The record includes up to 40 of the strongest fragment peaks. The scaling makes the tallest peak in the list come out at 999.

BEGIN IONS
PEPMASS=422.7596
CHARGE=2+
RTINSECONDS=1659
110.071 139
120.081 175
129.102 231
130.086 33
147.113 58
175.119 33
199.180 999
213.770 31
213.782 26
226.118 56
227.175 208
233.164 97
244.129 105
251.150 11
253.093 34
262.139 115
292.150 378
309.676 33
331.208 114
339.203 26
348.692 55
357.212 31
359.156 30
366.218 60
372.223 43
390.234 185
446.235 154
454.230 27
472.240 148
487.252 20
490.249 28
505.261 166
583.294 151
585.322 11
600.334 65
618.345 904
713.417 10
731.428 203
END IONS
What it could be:
1. LILDKDK (prob. 99%)
Modified residues: none | Chemical formula: C38H69N9O12 | Calculated mass: 843.5066 Da | Precursor error: -2.3 ppm | Intensity explained: 70% | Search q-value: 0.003 | Source protein: Unconventional myosin-Va (Myo5a, Q99104) | Protein positions: 734-740 | Taxon: Mus musculus | Stretches of unproven order: none
What each peak is:
- y_1-18, 129.102
- y_1-17, 130.086
- y_1, 147.113
- a_2, 199.180
- b_2, 227.175
- y_2-18, 244.129
- y_2, 262.139
- y_5^2, 309.676
- y_6-18^2, 357.212
- int. DKD, 359.156
- y_6^2, 366.218
- y_3-18, 372.223
- y_3, 390.234
- int. LDKD, 472.240
- y_4-18, 487.252
- y_4, 505.261
- y_5-18, 600.334
- y_5, 618.345
- y_6-18, 713.417
- y_6, 731.428

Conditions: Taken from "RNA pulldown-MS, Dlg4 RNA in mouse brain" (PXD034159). The sample material stems from Mus musculus. Conditions of this sample: material: brain lysate; extract: RNA pulldown eluate (biotin elution). Proteins were proteolysed with trypsin. The spectra were recorded on Q Exactive HF.